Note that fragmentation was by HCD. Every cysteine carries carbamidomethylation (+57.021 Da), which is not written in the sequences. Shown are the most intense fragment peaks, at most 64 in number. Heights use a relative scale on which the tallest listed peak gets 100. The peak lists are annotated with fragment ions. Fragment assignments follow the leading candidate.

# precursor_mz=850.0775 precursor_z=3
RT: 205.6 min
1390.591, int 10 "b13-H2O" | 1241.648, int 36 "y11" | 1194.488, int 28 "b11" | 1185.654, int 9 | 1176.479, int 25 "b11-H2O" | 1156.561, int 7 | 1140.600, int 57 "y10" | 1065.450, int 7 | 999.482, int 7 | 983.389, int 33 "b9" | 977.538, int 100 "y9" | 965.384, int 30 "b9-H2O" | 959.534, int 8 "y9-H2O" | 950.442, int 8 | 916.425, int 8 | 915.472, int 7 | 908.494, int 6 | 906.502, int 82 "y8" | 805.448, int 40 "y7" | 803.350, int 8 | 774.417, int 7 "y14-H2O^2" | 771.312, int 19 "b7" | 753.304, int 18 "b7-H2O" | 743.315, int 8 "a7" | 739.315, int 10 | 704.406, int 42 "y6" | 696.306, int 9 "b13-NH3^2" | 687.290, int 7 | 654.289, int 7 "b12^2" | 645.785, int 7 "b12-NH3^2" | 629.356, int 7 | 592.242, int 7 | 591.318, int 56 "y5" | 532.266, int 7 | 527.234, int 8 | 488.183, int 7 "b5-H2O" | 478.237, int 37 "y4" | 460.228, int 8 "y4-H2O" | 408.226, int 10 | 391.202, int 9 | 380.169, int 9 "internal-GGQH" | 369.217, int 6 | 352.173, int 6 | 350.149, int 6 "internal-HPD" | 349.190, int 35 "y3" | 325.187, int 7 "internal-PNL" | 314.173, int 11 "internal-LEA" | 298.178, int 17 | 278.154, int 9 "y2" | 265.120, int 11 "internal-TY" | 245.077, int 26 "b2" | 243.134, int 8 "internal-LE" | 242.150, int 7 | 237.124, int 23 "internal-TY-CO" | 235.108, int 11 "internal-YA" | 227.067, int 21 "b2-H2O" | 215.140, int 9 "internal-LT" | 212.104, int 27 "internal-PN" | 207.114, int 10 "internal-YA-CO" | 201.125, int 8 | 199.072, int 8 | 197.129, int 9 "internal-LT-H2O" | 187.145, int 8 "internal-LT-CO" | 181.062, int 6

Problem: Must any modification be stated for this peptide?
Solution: No modifications to list.

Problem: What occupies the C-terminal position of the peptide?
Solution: Lysine, written K.

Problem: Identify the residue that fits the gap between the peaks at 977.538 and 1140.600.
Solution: Observed difference: 163.062. Matching residue: tyrosine (Y). Residue mass: 163.063.

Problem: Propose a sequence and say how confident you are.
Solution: EDFGGQHPDPNLTYATTLLEAMK (confident)

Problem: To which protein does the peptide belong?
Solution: Phosphoglucomutase-like protein 5 (PGM5, Q15124), residues 260 to 282.

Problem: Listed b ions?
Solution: b2, b7, b9, b11 and b12.

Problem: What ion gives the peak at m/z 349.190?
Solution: The signal at m/z 349.190 corresponds to y3, namely the last 3 residues (AMK), charge 1+.